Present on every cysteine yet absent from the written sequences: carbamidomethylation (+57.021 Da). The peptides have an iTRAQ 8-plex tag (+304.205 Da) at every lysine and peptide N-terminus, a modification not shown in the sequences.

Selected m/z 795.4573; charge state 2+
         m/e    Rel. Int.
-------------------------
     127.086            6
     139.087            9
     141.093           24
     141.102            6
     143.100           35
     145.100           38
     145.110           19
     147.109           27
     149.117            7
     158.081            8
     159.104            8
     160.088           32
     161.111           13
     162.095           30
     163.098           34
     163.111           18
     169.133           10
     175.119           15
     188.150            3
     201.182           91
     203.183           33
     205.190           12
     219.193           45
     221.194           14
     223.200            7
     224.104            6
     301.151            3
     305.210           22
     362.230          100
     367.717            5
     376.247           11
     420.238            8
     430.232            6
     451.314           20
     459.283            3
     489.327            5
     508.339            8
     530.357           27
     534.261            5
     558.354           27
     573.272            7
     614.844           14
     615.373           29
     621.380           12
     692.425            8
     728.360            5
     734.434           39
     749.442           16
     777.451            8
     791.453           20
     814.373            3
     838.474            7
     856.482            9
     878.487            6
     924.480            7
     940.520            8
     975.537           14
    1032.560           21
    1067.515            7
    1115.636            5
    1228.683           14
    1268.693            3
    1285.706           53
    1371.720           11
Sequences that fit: {"GPVGPSGP(+15.99)P(+15.99)GK": "90%"}
Chemical formula: C56[13C]14H116N18[15N]2O21; Theoretical neutral mass: 1588.9034 Da; Bonds covered: 10 of 10; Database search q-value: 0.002; Protein's organism: Homo sapiens; Residues the ladder does not order: none
Fragment assignments:
b(1) 362.230
y(4) 734.434
b(4) 615.373
a(3) 530.357
b(3) 558.354
tag ion 305.210
y(8) 1032.560
y(1) 451.314
y(5) 791.453
y(10)++ 614.844
y(7) 975.537
y(10) 1228.683
y(3) 621.380
b(7) 856.482
y(2) 508.339
b(7)-H2O 838.474
y(6) 878.487
b(2) 459.283

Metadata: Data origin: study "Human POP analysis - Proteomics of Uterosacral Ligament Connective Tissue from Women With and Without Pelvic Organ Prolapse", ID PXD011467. The sample comes from Homo sapiens. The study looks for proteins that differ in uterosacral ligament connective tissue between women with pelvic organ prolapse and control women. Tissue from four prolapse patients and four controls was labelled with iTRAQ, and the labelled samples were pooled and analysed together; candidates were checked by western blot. Sample details: material: uterosacral ligament connective tissue. The digesting enzyme was trypsin. Acquisition was done on Q Exactive.